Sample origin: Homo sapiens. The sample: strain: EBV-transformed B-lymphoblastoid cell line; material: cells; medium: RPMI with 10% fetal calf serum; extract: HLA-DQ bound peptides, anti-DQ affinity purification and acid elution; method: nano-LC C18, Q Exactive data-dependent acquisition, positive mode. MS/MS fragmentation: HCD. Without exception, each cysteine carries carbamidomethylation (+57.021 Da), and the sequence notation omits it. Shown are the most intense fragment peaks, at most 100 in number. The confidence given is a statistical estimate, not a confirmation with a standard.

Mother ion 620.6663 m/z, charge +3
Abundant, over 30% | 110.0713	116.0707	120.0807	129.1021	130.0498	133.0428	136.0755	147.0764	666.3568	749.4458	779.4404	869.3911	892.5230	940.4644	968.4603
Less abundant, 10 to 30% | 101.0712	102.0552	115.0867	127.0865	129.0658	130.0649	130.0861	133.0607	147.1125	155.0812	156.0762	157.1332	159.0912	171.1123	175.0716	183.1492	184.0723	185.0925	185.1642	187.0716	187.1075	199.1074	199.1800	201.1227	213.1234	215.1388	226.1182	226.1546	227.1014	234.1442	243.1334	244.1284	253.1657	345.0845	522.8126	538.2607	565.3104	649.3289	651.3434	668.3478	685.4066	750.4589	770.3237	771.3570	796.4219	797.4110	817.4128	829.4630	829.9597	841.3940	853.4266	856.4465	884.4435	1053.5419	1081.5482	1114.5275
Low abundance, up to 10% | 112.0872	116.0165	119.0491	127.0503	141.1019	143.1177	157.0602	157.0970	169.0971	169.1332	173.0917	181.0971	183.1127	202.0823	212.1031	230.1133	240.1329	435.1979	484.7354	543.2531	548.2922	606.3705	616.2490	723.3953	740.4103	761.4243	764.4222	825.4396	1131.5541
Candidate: DSCPRPGVVLLTFRDK (prob. 99%)
Modifications: only the fixed ones | Formula: C81H134N24O24S | Error: +2.5 ppm | Matched intensity: 44% | Backbone bonds with an ion: 10 of 15 | Measured neutral mass: 1858.977 Da | Order not shown by the fragments: D1-S2, P4-R5, P6-G7, F13-D15
Fragment annotation: imm R-NH3 at 112.09; imm F at 120.08; y1-H2O at 129.10; y1-NH3 at 130.09; imm C(cam) at 133.04; y1 at 147.11; a2 at 175.07; y2-H2O at 244.13; b3-H2O at 345.08; b8^2 at 435.20; b9^2 at 484.74; y4 at 565.31; int PRPGVV at 606.37; b5 at 616.25; y5-NH3 at 649.33; y5 at 666.36; y13^2 at 749.45; y6-H2O at 761.42; b7 at 770.32; y6 at 779.44; y14^2 at 829.46; y14^2 isotope at 829.96; a8 at 841.39; b8 at 869.39; y7 at 892.52; a9 at 940.46; b9 at 968.46; b10 at 1081.55